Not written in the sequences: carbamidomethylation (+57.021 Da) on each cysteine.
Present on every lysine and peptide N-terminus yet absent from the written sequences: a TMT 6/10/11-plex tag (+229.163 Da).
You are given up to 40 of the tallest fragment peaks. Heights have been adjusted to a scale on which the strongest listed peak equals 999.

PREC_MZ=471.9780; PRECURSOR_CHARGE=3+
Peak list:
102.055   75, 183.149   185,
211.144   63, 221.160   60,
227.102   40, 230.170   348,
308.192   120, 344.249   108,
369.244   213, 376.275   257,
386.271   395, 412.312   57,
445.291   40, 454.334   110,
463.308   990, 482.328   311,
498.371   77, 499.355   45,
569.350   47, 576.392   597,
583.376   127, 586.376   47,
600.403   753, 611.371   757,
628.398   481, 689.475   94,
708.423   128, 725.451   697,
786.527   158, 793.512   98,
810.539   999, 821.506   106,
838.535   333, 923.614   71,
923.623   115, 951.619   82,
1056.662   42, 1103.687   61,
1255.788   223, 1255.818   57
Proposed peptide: RLEPIISK 99%
Chemical formula: C59[13C]8H118N14[15N]2O16 | Bond coverage: 7 of 7 | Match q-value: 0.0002 | Source protein: Aldehyde oxidase (AOX1, Q06278) | Residues: 1109-1116 | Order taken from the database: none
Peaks accounted for:
376.275  y1+
463.308  y2+
576.392  y3+
689.475  y4+
786.527  y5+
386.271  b1+
499.355  b2+
628.398  b3+
725.451  b4+
838.535  b5+
951.619  b6+
482.328  b2-NH3+
611.371  b3-NH3+
708.423  b4-NH3+
821.506  b5-NH3+
600.403  a3+
810.539  a5+
923.623  a6+
183.149  internal-PI-CO
211.144  internal-PI
227.102  internal-EP
102.055  Imm-E
230.170  whole tag

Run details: The sample is from Homo sapiens. Experimental condition: material: secretome (cell culture supernatant). Enzyme used for proteolysis: trypsin. Run on Q Exactive.